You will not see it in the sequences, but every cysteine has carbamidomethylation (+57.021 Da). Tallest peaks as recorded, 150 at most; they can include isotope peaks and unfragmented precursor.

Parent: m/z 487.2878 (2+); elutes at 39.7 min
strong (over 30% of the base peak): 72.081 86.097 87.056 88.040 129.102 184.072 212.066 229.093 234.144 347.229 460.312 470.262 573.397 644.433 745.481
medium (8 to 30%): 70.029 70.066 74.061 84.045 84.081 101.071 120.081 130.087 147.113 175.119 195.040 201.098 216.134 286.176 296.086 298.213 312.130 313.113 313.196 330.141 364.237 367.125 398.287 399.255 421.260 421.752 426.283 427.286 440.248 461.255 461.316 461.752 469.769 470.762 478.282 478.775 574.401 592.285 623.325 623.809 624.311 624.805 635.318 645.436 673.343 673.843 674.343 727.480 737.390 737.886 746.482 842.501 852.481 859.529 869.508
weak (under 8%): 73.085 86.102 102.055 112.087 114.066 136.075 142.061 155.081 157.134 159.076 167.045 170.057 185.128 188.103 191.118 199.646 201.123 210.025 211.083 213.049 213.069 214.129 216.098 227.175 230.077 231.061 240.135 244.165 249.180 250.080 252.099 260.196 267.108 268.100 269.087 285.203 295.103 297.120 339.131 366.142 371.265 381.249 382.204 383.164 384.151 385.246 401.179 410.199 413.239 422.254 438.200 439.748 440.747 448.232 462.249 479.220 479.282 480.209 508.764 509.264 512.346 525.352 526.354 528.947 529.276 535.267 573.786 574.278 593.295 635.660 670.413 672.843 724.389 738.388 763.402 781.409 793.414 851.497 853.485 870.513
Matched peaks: [(147.11, "y1+"), (234.14, "y2+"), (347.23, "y3+"), (460.31, "y4+"), (573.40, "y5+"), (644.43, "y6+"), (745.48, "y7+"), (859.53, "y8+"), (229.09, "b2+"), (330.14, "b3+"), (401.18, "b4+"), (129.10, "y1-H2O+"), (130.09, "y1-NH3+"), (216.13, "y2-H2O+"), (364.24, "y7-H2O++"), (842.50, "y8-NH3+"), (421.26, "y8-H2O++"), (421.75, "y8-NH3++"), (211.08, "b2-H2O+"), (212.07, "b2-NH3+"), (312.13, "b3-H2O+"), (313.11, "b3-NH3+"), (383.16, "b4-H2O+"), (384.15, "b4-NH3+"), (87.06, "a1+"), (201.10, "a2+"), (478.28, "precursor-H2O++"), (478.78, "precursor-NH3++"), (157.13, "internal AL-CO"), (185.13, "internal AL"), (188.10, "internal NT-CO"), (201.12, "internal LS"), (216.10, "internal NT"), (227.18, "internal LL"), (286.18, "internal TAL"), (298.21, "internal ALL"), (74.06, "imm(T)"), (84.08, "imm(K-NH3)"), (86.10, "imm(L/I)"), (213.07, "b2-NH3+ M+1"), (422.25, "y8-NH3++ M+1"), (461.32, "y4+ M+1"), (574.40, "y5+ M+1"), (645.44, "y6+ M+1"), (746.48, "y7+ M+1")]
Ranking:
#1 NNTALLLSK | firm, 99%
Modified residues: none | Molecular formula: C42H76N12O14 | Theoretical neutral mass: 972.5604 Da | Mass error: +0.7 ppm | Intensity explained: 53% | Backbone bonds with an ion: 8 of 8 | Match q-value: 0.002 | Protein: Transcription intermediary factor 1-beta (TRIM28, Q13263) | Protein positions: 357-365 | Observed mass: 972.561 Da | Order not shown by the fragments: none

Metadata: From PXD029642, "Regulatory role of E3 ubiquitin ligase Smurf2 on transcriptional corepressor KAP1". Sample: Homo sapiens. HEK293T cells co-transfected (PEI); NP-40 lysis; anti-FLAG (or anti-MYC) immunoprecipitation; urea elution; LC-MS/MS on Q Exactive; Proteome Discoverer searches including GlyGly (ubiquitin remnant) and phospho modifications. Recorded for this sample: strain: HEK293T; material: cells; genotype: FLAG-KAP1 overexpression. Digestion was done with trypsin. The measurements used Q Exactive as the mass spectrometer and HCD for fragmentation.